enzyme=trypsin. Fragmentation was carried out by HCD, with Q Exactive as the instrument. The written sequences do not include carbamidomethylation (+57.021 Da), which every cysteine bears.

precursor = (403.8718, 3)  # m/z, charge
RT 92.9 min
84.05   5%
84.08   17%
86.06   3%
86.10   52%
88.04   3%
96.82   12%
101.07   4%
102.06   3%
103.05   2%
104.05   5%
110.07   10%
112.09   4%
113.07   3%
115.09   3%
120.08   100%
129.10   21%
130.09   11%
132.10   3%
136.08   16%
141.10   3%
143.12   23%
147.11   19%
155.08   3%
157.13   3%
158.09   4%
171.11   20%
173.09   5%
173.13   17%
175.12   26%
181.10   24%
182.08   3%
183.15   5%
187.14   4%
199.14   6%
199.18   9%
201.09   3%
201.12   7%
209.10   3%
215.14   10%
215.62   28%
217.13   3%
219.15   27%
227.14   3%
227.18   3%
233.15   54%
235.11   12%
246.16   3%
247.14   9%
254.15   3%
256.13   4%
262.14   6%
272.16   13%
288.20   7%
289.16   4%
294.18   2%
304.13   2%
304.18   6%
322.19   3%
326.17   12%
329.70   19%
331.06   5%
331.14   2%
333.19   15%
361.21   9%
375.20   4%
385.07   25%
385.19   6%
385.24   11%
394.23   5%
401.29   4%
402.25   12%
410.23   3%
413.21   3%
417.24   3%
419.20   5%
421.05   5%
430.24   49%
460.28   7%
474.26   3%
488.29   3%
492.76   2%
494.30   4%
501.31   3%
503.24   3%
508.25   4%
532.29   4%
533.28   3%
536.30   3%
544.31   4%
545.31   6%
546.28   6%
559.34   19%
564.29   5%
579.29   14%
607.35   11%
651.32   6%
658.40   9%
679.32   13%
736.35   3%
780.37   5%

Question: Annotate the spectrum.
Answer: y1 at 175.12, y3 at 333.19, y4 at 430.24, y4^2+ at 215.62, y8^2+ at 474.26, b3 at 419.20, b5 at 679.32, b6 at 780.37, y1-NH3 at 158.09, y4-NH3 at 413.21, a1 at 88.04, a2 at 235.11, a5 at 651.32, int. TPG at 256.13, int. FRPY at 564.29, R-NH3 immonium at 112.09, F immonium at 120.08, Y immonium at 136.08

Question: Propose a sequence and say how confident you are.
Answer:
1. N[Deamidated]FRPYTPGTR	0.98

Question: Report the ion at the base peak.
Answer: Assignment for m/z 120.08: F immonium, i.e. the immonium ion of phenylalanine.

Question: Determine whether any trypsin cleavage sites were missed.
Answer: No site was missed.

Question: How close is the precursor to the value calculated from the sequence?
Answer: Theoretical m/z = 403.8719, thus error = -0.2 ppm.